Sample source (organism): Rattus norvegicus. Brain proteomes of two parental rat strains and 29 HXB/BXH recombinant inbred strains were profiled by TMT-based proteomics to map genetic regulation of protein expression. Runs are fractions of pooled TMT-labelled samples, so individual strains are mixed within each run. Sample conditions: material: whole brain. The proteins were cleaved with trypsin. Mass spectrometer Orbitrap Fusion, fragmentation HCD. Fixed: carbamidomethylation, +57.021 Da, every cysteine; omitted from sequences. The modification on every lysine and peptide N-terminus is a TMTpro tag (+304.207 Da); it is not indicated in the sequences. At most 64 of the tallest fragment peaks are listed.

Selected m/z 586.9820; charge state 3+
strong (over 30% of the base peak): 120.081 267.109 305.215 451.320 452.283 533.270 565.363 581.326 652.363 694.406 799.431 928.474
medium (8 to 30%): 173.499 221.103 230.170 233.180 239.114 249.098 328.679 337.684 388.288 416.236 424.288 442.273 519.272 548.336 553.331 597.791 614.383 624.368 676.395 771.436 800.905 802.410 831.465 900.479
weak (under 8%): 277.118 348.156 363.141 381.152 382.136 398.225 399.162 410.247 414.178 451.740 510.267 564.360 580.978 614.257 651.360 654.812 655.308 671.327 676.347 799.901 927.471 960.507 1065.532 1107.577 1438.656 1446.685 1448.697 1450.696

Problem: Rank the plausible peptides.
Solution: FEAFEHENK (99%)

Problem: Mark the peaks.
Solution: 120.081 = imm. F, 239.114 = internal EH-CO, 249.098 = internal EH-H2O, 267.109 = internal EH, 277.118 = internal FE, 305.215 = cleaved tag, 348.156 = internal EAF, 363.141 = internal HEN-H2O, 381.152 = internal HEN, 414.178 = internal FEH, 416.236 = y4^2+, 424.288 = a1, 451.320 = y1, 452.283 = b1, 533.270 = b6^2+, 548.336 = y2-NH3, 553.331 = a2, 565.363 = y2, 580.978 = parent-H2O^3+, 581.326 = b2, 597.791 = b7^2+, 624.368 = a3, 652.363 = b3, 654.812 = b8^2+, 655.308 = b8^2+ M+1, 676.395 = y3-H2O, 694.406 = y3, 771.436 = a4, 799.431 = b4, 831.465 = y4, 900.479 = a5, 928.474 = b5, 960.507 = y5, 1065.532 = b6, 1107.577 = y6

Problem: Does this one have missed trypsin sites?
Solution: Missed cleavages: none.

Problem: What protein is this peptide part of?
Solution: Vacuolar protein sorting-associated protein 29 (Vps29, B2RZ78), residues 119 to 127.

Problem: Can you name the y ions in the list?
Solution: y1, y2, y3, y4, y5 and y6.

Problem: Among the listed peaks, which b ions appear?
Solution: b1, b2, b3, b4, b5, b6, b7 and b8.